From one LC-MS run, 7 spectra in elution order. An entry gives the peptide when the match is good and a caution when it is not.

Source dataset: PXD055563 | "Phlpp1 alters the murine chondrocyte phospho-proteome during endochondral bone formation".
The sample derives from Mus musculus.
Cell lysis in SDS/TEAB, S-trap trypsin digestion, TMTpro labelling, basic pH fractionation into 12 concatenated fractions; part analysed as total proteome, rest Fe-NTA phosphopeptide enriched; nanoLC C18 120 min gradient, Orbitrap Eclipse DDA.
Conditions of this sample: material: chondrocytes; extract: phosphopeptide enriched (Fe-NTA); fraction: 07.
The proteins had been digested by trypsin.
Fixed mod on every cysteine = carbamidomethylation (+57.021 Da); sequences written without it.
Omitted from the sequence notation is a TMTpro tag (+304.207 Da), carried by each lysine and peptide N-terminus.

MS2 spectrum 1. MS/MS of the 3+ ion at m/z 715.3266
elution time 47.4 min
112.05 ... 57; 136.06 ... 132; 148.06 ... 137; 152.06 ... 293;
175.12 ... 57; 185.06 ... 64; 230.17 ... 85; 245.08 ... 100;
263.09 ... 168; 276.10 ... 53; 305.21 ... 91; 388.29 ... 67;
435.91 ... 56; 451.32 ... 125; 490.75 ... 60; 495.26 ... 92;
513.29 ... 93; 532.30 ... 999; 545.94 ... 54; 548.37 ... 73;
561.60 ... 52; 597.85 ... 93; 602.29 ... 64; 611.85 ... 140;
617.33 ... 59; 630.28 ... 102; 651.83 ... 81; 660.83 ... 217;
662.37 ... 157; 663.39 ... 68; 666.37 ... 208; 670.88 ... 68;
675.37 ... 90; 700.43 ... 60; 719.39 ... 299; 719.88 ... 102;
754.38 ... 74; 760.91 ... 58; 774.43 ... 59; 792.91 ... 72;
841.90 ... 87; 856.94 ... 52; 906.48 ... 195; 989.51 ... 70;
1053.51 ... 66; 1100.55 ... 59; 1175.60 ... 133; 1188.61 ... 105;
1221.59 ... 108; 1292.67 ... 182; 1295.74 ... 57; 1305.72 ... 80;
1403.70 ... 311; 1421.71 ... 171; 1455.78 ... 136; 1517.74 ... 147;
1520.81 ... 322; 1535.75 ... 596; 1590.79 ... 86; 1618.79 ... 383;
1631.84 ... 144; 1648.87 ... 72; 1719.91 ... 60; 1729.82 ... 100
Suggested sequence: SGT(ph)PPRPGSVTNM(ox)QADE
P(correct): 90%
Other candidates: S(ph)GTPPRPGSVTNM(ox)QADE 5%
Too few site-determining ions to place the modification firmly.
Assignments (top candidate):
112.05 ... 57 (unassigned); 136.06 ... 132 (unassigned); 148.06 ... 137 (y1+); 152.06 ... 293 (unassigned);
175.12 ... 57 (unassigned); 185.06 ... 64 (unassigned); 230.17 ... 85 (unassigned); 245.08 ... 100 (y2-H2O+);
263.09 ... 168 (y2+); 276.10 ... 53 (int(M(ox)Q)); 305.21 ... 91 (tag ion); 388.29 ... 67 (unassigned);
435.91 ... 56 (unassigned); 451.32 ... 125 (unassigned); 490.75 ... 60 (b6++); 495.26 ... 92 (unassigned);
513.29 ... 93 (unassigned); 532.30 ... 999 (b3-H3PO4+); 545.94 ... 54 (unassigned); 548.37 ... 73 (unassigned);
561.60 ... 52 (unassigned); 597.85 ... 93 (unassigned); 602.29 ... 64 (unassigned); 611.85 ... 140 (b10-H3PO4++);
617.33 ... 59 (unassigned); 630.28 ... 102 (b3+); 651.83 ... 81 (b10-H2O++); 660.83 ... 217 (b10++);
662.37 ... 157 (b11-H3PO4++); 663.39 ... 68 (unassigned); 666.37 ... 208 (unassigned); 670.88 ... 68 (unassigned);
675.37 ... 90 (unassigned); 700.43 ... 60 (unassigned); 719.39 ... 299 (b12-H3PO4++); 719.88 ... 102 (unassigned);
754.38 ... 74 (unassigned); 760.91 ... 58 (unassigned); 774.43 ... 59 (unassigned); 792.91 ... 72 (b13-H3PO4++);
841.90 ... 87 (b13++); 856.94 ... 52 (b14-H3PO4++); 906.48 ... 195 (unassigned); 989.51 ... 70 (unassigned);
1053.51 ... 66 (unassigned); 1100.55 ... 59 (unassigned); 1175.60 ... 133 (unassigned); 1188.61 ... 105 (unassigned);
1221.59 ... 108 (b9+); 1292.67 ... 182 (unassigned); 1295.74 ... 57 (unassigned); 1305.72 ... 80 (unassigned);
1403.70 ... 311 (b11-H2O+); 1421.71 ... 171 (b11+); 1455.78 ... 136 (unassigned); 1517.74 ... 147 (b12-H2O+);
1520.81 ... 322 (unassigned); 1535.75 ... 596 (b12+); 1590.79 ... 86 (unassigned); 1618.79 ... 383 (b13-CH4SO+);
1631.84 ... 144 (unassigned); 1648.87 ... 72 (unassigned); 1719.91 ... 60 (unassigned); 1729.82 ... 100 (unassigned)

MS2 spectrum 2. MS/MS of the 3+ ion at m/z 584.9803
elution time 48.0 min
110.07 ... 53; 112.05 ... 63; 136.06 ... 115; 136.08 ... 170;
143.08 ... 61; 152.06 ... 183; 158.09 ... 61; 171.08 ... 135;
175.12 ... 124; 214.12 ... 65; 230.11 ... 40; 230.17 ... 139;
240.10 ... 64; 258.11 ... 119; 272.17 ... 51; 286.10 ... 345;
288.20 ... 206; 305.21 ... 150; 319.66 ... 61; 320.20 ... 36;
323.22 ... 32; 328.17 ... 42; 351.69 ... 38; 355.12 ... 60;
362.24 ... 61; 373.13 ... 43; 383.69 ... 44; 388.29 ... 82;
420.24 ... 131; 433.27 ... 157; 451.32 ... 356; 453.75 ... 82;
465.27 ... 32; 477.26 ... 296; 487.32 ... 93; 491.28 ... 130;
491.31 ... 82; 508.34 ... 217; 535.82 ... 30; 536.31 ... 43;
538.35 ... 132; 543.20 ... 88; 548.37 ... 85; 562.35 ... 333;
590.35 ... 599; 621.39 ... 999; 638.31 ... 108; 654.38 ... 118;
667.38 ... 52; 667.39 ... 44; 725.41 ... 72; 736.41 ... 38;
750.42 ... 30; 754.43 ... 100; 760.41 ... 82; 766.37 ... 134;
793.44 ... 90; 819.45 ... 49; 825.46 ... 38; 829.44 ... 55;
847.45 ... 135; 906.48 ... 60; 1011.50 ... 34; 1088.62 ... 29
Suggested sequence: DGIP(ox)GSP(ox)GDP(ox)GK
P(correct): 75%
Assignments:
110.07 ... 53 (unassigned); 112.05 ... 63 (unassigned); 136.06 ... 115 (unassigned); 136.08 ... 170 (unassigned);
143.08 ... 61 (int(P(ox)G-CO)); 152.06 ... 183 (unassigned); 158.09 ... 61 (unassigned); 171.08 ... 135 (int(P(ox)G));
175.12 ... 124 (unassigned); 214.12 ... 65 (unassigned); 230.11 ... 40 (unassigned); 230.17 ... 139 (unassigned);
240.10 ... 64 (int(P(ox)GS-H2O)); 258.11 ... 119 (int(P(ox)GS)); 272.17 ... 51 (unassigned); 286.10 ... 345 (int(P(ox)GD));
288.20 ... 206 (unassigned); 305.21 ... 150 (tag ion); 319.66 ... 61 (unassigned); 320.20 ... 36 (unassigned);
323.22 ... 32 (unassigned); 328.17 ... 42 (unassigned); 351.69 ... 38 (unassigned); 355.12 ... 60 (unassigned);
362.24 ... 61 (unassigned); 373.13 ... 43 (int(SP(ox)GD)); 383.69 ... 44 (unassigned); 388.29 ... 82 (unassigned);
420.24 ... 131 (b1+); 433.27 ... 157 (unassigned); 451.32 ... 356 (y1+); 453.75 ... 82 (y6++);
465.27 ... 32 (unassigned); 477.26 ... 296 (b2+); 487.32 ... 93 (unassigned); 491.28 ... 130 (unassigned);
491.31 ... 82 (y2-NH3+); 508.34 ... 217 (y2+); 535.82 ... 30 (unassigned); 536.31 ... 43 (unassigned);
538.35 ... 132 (unassigned); 543.20 ... 88 (int(P(ox)GSP(ox)GD)); 548.37 ... 85 (unassigned); 562.35 ... 333 (a3+);
590.35 ... 599 (b3+); 621.39 ... 999 (y3+); 638.31 ... 108 (unassigned); 654.38 ... 118 (unassigned);
667.38 ... 52 (unassigned); 667.39 ... 44 (unassigned); 725.41 ... 72 (unassigned); 736.41 ... 38 (y4+);
750.42 ... 30 (unassigned); 754.43 ... 100 (unassigned); 760.41 ... 82 (b5+); 766.37 ... 134 (unassigned);
793.44 ... 90 (y5+); 819.45 ... 49 (a6+); 825.46 ... 38 (unassigned); 829.44 ... 55 (b6-H2O+);
847.45 ... 135 (b6+); 906.48 ... 60 (y6+); 1011.50 ... 34 (unassigned); 1088.62 ... 29 (unassigned)

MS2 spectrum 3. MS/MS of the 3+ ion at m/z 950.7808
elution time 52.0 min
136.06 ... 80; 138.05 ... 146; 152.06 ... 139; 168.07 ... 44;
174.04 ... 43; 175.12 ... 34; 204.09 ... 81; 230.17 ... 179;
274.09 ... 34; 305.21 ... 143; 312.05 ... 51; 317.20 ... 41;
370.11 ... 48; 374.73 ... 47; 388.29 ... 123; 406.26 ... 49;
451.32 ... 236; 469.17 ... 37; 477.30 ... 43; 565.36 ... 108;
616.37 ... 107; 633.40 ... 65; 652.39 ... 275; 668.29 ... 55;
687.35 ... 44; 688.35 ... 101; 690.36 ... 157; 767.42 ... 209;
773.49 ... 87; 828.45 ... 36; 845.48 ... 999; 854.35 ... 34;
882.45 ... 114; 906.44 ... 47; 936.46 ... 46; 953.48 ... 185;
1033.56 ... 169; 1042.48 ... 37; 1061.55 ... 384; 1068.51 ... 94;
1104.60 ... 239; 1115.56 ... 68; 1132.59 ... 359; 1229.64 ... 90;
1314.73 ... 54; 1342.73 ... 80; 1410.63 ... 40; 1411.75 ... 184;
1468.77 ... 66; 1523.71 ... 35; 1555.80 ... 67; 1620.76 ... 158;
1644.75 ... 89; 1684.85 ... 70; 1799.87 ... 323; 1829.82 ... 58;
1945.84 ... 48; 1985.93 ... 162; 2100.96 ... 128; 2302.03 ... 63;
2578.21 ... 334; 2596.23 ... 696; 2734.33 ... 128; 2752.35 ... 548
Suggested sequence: TARPN(deam)S(ph)EAPLSGSEDADDSNK
P(correct): 90%
Assignments:
136.06 ... 80 (unassigned); 138.05 ... 146 (unassigned); 152.06 ... 139 (unassigned); 168.07 ... 44 (unassigned);
174.04 ... 43 (unassigned); 175.12 ... 34 (unassigned); 204.09 ... 81 (unassigned); 230.17 ... 179 (unassigned);
274.09 ... 34 (unassigned); 305.21 ... 143 (tag ion); 312.05 ... 51 (unassigned); 317.20 ... 41 (b3++);
370.11 ... 48 (unassigned); 374.73 ... 47 (unassigned); 388.29 ... 123 (unassigned); 406.26 ... 49 (b1+);
451.32 ... 236 (y1+); 469.17 ... 37 (unassigned); 477.30 ... 43 (b2+); 565.36 ... 108 (y2+);
616.37 ... 107 (b3-NH3+); 633.40 ... 65 (b3+); 652.39 ... 275 (y3+); 668.29 ... 55 (unassigned);
687.35 ... 44 (unassigned); 688.35 ... 101 (unassigned); 690.36 ... 157 (unassigned); 767.42 ... 209 (y4+);
773.49 ... 87 (unassigned); 828.45 ... 36 (b5-NH3+); 845.48 ... 999 (b5+); 854.35 ... 34 (unassigned);
882.45 ... 114 (y5+); 906.44 ... 47 (unassigned); 936.46 ... 46 (y6-NH3+); 953.48 ... 185 (y6+);
1033.56 ... 169 (unassigned); 1042.48 ... 37 (unassigned); 1061.55 ... 384 (unassigned); 1068.51 ... 94 (y7+);
1104.60 ... 239 (unassigned); 1115.56 ... 68 (unassigned); 1132.59 ... 359 (unassigned); 1229.64 ... 90 (unassigned);
1314.73 ... 54 (unassigned); 1342.73 ... 80 (unassigned); 1410.63 ... 40 (y11-H2O+); 1411.75 ... 184 (b11-H3PO4+);
1468.77 ... 66 (b12-H3PO4+); 1523.71 ... 35 (y12-H2O+); 1555.80 ... 67 (b13-H3PO4+); 1620.76 ... 158 (y13-H2O+);
1644.75 ... 89 (unassigned); 1684.85 ... 70 (b14-H3PO4+); 1799.87 ... 323 (b15-H3PO4+); 1829.82 ... 58 (unassigned);
1945.84 ... 48 (unassigned); 1985.93 ... 162 (b17-H3PO4+); 2100.96 ... 128 (b18-H3PO4+); 2302.03 ... 63 (b20-H3PO4+);
2578.21 ... 334 (unassigned); 2596.23 ... 696 (unassigned); 2734.33 ... 128 (unassigned); 2752.35 ... 548 (unassigned)

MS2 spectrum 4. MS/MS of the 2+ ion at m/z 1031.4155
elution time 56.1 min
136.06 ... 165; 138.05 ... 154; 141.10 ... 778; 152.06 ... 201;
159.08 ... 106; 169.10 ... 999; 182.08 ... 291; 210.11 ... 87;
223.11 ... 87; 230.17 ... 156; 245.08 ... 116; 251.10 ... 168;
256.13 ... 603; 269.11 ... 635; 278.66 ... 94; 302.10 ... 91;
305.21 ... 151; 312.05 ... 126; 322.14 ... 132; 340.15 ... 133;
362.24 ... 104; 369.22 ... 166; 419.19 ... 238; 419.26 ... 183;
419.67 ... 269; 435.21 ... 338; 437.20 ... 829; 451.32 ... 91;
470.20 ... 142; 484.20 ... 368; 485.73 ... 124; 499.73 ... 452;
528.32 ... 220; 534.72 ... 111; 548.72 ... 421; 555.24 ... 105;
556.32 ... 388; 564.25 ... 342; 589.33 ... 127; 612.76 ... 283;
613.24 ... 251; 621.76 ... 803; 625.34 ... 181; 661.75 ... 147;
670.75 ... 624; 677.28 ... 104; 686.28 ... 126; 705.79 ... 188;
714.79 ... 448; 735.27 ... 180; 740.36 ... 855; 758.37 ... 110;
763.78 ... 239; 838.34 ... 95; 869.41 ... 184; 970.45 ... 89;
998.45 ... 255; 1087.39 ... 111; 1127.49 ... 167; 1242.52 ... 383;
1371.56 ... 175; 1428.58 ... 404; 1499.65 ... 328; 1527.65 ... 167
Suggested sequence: GGHS(ph)DEEEDEGVPASY
P(correct): 99%
Assignments:
136.06 ... 165 (unassigned); 138.05 ... 154 (unassigned); 141.10 ... 778 (int(PA-CO)); 152.06 ... 201 (unassigned);
159.08 ... 106 (int(AS)); 169.10 ... 999 (int(PA)); 182.08 ... 291 (y1+); 210.11 ... 87 (unassigned);
223.11 ... 87 (unassigned); 230.17 ... 156 (unassigned); 245.08 ... 116 (int(DE)); 251.10 ... 168 (y2-H2O+);
256.13 ... 603 (int(PAS)); 269.11 ... 635 (y2+); 278.66 ... 94 (unassigned); 302.10 ... 91 (int(DEG));
305.21 ... 151 (tag ion); 312.05 ... 126 (unassigned); 322.14 ... 132 (y3-H2O+); 340.15 ... 133 (y3+);
362.24 ... 104 (b1+); 369.22 ... 166 (unassigned); 419.19 ... 238 (y4-H2O+); 419.26 ... 183 (b2+);
419.67 ... 269 (unassigned); 435.21 ... 338 (unassigned); 437.20 ... 829 (y4+); 451.32 ... 91 (unassigned);
470.20 ... 142 (unassigned); 484.20 ... 368 (unassigned); 485.73 ... 124 (unassigned); 499.73 ... 452 (unassigned);
528.32 ... 220 (a3+); 534.72 ... 111 (unassigned); 548.72 ... 421 (unassigned); 555.24 ... 105 (unassigned);
556.32 ... 388 (b3+); 564.25 ... 342 (b8-H3PO4++); 589.33 ... 127 (unassigned); 612.76 ... 283 (unassigned);
613.24 ... 251 (b8++); 621.76 ... 803 (b9-H3PO4++); 625.34 ... 181 (b4-H3PO4+); 661.75 ... 147 (b9-H2O++);
670.75 ... 624 (b9++); 677.28 ... 104 (unassigned); 686.28 ... 126 (b10-H3PO4++); 705.79 ... 188 (unassigned);
714.79 ... 448 (b11-H3PO4++); 735.27 ... 180 (b10++); 740.36 ... 855 (b5-H3PO4+); 758.37 ... 110 (unassigned);
763.78 ... 239 (b11++); 838.34 ... 95 (b5+); 869.41 ... 184 (b6-H3PO4+); 970.45 ... 89 (unassigned);
998.45 ... 255 (b7-H3PO4+); 1087.39 ... 111 (unassigned); 1127.49 ... 167 (b8-H3PO4+); 1242.52 ... 383 (b9-H3PO4+);
1371.56 ... 175 (b10-H3PO4+); 1428.58 ... 404 (b11-H3PO4+); 1499.65 ... 328 (unassigned); 1527.65 ... 167 (b12-H3PO4+)

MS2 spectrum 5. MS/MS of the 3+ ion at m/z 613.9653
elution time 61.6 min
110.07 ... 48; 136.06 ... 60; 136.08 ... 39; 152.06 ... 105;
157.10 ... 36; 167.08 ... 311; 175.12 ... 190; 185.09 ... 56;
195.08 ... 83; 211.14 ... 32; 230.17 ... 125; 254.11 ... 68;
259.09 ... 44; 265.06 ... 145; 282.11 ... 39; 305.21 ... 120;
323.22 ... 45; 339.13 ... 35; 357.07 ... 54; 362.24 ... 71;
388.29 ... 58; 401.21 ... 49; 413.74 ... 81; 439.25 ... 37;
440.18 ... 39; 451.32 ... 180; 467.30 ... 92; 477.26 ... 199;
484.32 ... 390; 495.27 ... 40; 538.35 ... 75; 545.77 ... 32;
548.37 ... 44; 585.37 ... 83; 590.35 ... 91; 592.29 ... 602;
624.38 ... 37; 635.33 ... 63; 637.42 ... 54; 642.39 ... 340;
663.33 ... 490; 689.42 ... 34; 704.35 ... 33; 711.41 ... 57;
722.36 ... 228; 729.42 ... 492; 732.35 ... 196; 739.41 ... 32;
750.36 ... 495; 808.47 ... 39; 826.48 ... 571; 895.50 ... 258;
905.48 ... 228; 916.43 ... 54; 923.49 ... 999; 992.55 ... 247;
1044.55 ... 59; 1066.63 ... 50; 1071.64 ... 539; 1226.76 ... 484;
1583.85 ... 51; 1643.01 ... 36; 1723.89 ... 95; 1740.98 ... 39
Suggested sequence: GDN(deam)ASPS(ph)PSGTPLVR
P(correct): 90%
Assignments:
110.07 ... 48 (unassigned); 136.06 ... 60 (unassigned); 136.08 ... 39 (unassigned); 152.06 ... 105 (unassigned);
157.10 ... 36 (int(SP-CO)); 167.08 ... 311 (int(SP-H2O)); 175.12 ... 190 (y1+); 185.09 ... 56 (int(SP));
195.08 ... 83 (unassigned); 211.14 ... 32 (int(PL)); 230.17 ... 125 (unassigned); 254.11 ... 68 (unassigned);
259.09 ... 44 (unassigned); 265.06 ... 145 (int(PS(ph))); 282.11 ... 39 (unassigned); 305.21 ... 120 (tag ion);
323.22 ... 45 (unassigned); 339.13 ... 35 (unassigned); 357.07 ... 54 (unassigned); 362.24 ... 71 (b1+);
388.29 ... 58 (unassigned); 401.21 ... 49 (unassigned); 413.74 ... 81 (y8++); 439.25 ... 37 (unassigned);
440.18 ... 39 (unassigned); 451.32 ... 180 (unassigned); 467.30 ... 92 (y4-NH3+); 477.26 ... 199 (b2+);
484.32 ... 390 (y4+); 495.27 ... 40 (unassigned); 538.35 ... 75 (unassigned); 545.77 ... 32 (y10++);
548.37 ... 44 (unassigned); 585.37 ... 83 (y5+); 590.35 ... 91 (unassigned); 592.29 ... 602 (b3+);
624.38 ... 37 (y6-H2O+); 635.33 ... 63 (a4+); 637.42 ... 54 (unassigned); 642.39 ... 340 (y6+);
663.33 ... 490 (b4+); 689.42 ... 34 (unassigned); 704.35 ... 33 (unassigned); 711.41 ... 57 (y7-H2O+);
722.36 ... 228 (a5+); 729.42 ... 492 (y7+); 732.35 ... 196 (b5-H2O+); 739.41 ... 32 (unassigned);
750.36 ... 495 (b5+); 808.47 ... 39 (y8-H2O+); 826.48 ... 571 (y8+); 895.50 ... 258 (y9-H3PO4+);
905.48 ... 228 (unassigned); 916.43 ... 54 (b7-H3PO4+); 923.49 ... 999 (unassigned); 992.55 ... 247 (y10-H3PO4+);
1044.55 ... 59 (unassigned); 1066.63 ... 50 (unassigned); 1071.64 ... 539 (unassigned); 1226.76 ... 484 (unassigned);
1583.85 ... 51 (unassigned); 1643.01 ... 36 (unassigned); 1723.89 ... 95 (unassigned); 1740.98 ... 39 (unassigned)

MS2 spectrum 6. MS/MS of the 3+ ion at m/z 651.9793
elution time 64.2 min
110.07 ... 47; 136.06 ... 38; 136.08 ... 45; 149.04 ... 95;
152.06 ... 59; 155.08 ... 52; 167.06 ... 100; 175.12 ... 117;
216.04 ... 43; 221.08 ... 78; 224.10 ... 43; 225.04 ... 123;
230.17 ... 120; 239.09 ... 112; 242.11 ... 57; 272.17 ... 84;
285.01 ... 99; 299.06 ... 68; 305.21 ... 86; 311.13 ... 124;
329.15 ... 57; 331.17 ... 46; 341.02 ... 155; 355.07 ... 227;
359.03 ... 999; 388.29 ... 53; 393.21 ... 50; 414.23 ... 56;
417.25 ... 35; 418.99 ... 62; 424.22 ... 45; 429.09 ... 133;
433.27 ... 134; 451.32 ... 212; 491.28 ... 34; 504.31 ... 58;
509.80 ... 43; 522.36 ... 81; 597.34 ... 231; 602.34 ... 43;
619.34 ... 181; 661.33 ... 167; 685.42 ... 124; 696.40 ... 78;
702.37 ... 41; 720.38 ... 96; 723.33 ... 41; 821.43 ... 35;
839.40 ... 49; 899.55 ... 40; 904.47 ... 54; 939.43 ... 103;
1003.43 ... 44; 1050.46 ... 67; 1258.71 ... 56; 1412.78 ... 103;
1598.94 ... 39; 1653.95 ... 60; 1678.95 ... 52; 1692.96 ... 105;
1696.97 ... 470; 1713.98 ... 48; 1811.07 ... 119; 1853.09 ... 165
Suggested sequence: QADTTQY(ph)VPM(ox)LER picked at isotope +2
P(correct): 90%
Assignments:
110.07 ... 47 (unassigned); 136.06 ... 38 (unassigned); 136.08 ... 45 (imm(Y)); 149.04 ... 95 (unassigned);
152.06 ... 59 (unassigned); 155.08 ... 52 (unassigned); 167.06 ... 100 (unassigned); 175.12 ... 117 (y1+);
216.04 ... 43 (imm(Y(ph))); 221.08 ... 78 (unassigned); 224.10 ... 43 (unassigned); 225.04 ... 123 (unassigned);
230.17 ... 120 (unassigned); 239.09 ... 112 (unassigned); 242.11 ... 57 (unassigned); 272.17 ... 84 (unassigned);
285.01 ... 99 (unassigned); 299.06 ... 68 (unassigned); 305.21 ... 86 (tag ion); 311.13 ... 124 (unassigned);
329.15 ... 57 (unassigned); 331.17 ... 46 (y5++); 341.02 ... 155 (unassigned); 355.07 ... 227 (unassigned);
359.03 ... 999 (unassigned); 388.29 ... 53 (unassigned); 393.21 ... 50 (unassigned); 414.23 ... 56 (unassigned);
417.25 ... 35 (y3+); 418.99 ... 62 (unassigned); 424.22 ... 45 (unassigned); 429.09 ... 133 (unassigned);
433.27 ... 134 (b1+); 451.32 ... 212 (unassigned); 491.28 ... 34 (unassigned); 504.31 ... 58 (b2+);
509.80 ... 43 (unassigned); 522.36 ... 81 (unassigned); 597.34 ... 231 (y5-CH4SO+); 602.34 ... 43 (unassigned);
619.34 ... 181 (b3+); 661.33 ... 167 (y5+); 685.42 ... 124 (unassigned); 696.40 ... 78 (y6-CH4SO+);
702.37 ... 41 (b4-H2O+); 720.38 ... 96 (b4+); 723.33 ... 41 (unassigned); 821.43 ... 35 (b5+);
839.40 ... 49 (unassigned); 899.55 ... 40 (unassigned); 904.47 ... 54 (unassigned); 939.43 ... 103 (y7-CH4SO+);
1003.43 ... 44 (y7+); 1050.46 ... 67 (unassigned); 1258.71 ... 56 (unassigned); 1412.78 ... 103 (unassigned);
1598.94 ... 39 (unassigned); 1653.95 ... 60 (unassigned); 1678.95 ... 52 (unassigned); 1692.96 ... 105 (unassigned);
1696.97 ... 470 (unassigned); 1713.98 ... 48 (unassigned); 1811.07 ... 119 (unassigned); 1853.09 ... 165 (unassigned)

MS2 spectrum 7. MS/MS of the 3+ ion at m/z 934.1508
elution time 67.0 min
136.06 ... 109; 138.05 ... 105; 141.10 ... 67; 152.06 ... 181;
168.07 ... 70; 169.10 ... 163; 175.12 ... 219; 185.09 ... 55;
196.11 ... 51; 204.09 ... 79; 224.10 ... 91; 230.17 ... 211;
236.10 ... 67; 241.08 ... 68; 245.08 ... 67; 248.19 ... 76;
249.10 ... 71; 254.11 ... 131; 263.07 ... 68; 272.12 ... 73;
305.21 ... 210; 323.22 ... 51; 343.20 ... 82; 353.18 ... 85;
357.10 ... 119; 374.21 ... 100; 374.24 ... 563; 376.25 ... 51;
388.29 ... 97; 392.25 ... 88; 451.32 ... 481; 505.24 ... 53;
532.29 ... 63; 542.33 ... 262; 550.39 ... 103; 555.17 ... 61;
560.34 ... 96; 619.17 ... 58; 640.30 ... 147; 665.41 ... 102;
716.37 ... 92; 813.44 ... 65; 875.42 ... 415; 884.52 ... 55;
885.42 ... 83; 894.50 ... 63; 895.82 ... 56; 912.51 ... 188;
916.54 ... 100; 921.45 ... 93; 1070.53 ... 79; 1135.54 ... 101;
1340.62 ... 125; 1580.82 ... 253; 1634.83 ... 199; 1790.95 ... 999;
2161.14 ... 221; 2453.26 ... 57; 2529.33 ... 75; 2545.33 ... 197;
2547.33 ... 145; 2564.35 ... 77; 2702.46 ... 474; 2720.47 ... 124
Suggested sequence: S(ph)PAPSSVPLGSEKPSSVSQDR
P(correct): 90%
Assignments:
136.06 ... 109 (unassigned); 138.05 ... 105 (unassigned); 141.10 ... 67 (unassigned); 152.06 ... 181 (unassigned);
168.07 ... 70 (unassigned); 169.10 ... 163 (unassigned); 175.12 ... 219 (y1+); 185.09 ... 55 (unassigned);
196.11 ... 51 (unassigned); 204.09 ... 79 (unassigned); 224.10 ... 91 (unassigned); 230.17 ... 211 (unassigned);
236.10 ... 67 (unassigned); 241.08 ... 68 (unassigned); 245.08 ... 67 (unassigned); 248.19 ... 76 (unassigned);
249.10 ... 71 (unassigned); 254.11 ... 131 (int(PSS-H2O)); 263.07 ... 68 (unassigned); 272.12 ... 73 (int(PSS));
305.21 ... 210 (tag ion); 323.22 ... 51 (unassigned); 343.20 ... 82 (unassigned); 353.18 ... 85 (int(PAPS));
357.10 ... 119 (unassigned); 374.21 ... 100 (unassigned); 374.24 ... 563 (unassigned); 376.25 ... 51 (unassigned);
388.29 ... 97 (unassigned); 392.25 ... 88 (unassigned); 451.32 ... 481 (unassigned); 505.24 ... 53 (y4+);
532.29 ... 63 (unassigned); 542.33 ... 262 (b3-H3PO4+); 550.39 ... 103 (unassigned); 555.17 ... 61 (unassigned);
560.34 ... 96 (unassigned); 619.17 ... 58 (unassigned); 640.30 ... 147 (b3+); 665.41 ... 102 (unassigned);
716.37 ... 92 (unassigned); 813.44 ... 65 (b6-H3PO4+); 875.42 ... 415 (y8+); 884.52 ... 55 (unassigned);
885.42 ... 83 (unassigned); 894.50 ... 63 (unassigned); 895.82 ... 56 (unassigned); 912.51 ... 188 (b7-H3PO4+);
916.54 ... 100 (int(PLGSEK)); 921.45 ... 93 (unassigned); 1070.53 ... 79 (unassigned); 1135.54 ... 101 (unassigned);
1340.62 ... 125 (unassigned); 1580.82 ... 253 (y12+); 1634.83 ... 199 (unassigned); 1790.95 ... 999 (y14+);
2161.14 ... 221 (y18+); 2453.26 ... 57 (unassigned); 2529.33 ... 75 (unassigned); 2545.33 ... 197 (unassigned);
2547.33 ... 145 (unassigned); 2564.35 ... 77 (unassigned); 2702.46 ... 474 (unassigned); 2720.47 ... 124 (unassigned)